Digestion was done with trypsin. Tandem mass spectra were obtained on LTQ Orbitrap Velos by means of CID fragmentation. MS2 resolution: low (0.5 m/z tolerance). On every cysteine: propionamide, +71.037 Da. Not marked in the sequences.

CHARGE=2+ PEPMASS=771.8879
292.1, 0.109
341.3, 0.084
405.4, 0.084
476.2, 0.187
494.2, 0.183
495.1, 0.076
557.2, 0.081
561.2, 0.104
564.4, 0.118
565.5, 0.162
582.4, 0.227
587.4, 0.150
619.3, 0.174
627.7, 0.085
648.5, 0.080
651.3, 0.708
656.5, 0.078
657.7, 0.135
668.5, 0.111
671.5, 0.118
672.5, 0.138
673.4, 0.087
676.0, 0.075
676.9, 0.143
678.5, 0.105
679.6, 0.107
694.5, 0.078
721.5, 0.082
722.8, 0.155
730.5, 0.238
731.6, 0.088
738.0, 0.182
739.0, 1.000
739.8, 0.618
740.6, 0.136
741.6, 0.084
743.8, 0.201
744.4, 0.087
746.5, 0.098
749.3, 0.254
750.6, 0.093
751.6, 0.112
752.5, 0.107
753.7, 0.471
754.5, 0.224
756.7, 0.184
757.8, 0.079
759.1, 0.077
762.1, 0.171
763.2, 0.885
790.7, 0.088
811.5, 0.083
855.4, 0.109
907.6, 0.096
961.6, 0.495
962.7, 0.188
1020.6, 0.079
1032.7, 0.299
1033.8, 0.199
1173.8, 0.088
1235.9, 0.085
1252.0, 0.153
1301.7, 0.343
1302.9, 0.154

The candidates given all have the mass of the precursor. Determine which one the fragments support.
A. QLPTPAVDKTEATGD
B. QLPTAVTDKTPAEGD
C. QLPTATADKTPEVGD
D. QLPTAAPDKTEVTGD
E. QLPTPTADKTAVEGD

D = QLPTAAPDKTEVTGD. Matching b and y ions: 7 for A, 4 for B, 5 for C, 10 for D and 3 for E.

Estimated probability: 99%
Identified fragments: 292.1: y3 | 749.3: y7 | 961.6: y9 | 1032.7: y10 | 1301.7: y13 | 651.3: y13++ | 582.4: b6 | 679.6: b7 | 494.2: b5-NH3 | 564.4: b6-H2O | 565.5: b6-NH3 | 763.2: parent-H2O++ | 495.1: b5-NH3 iso1 | 962.7: y9 iso1 | 1033.8: y10 iso1 | 1302.9: y13 iso1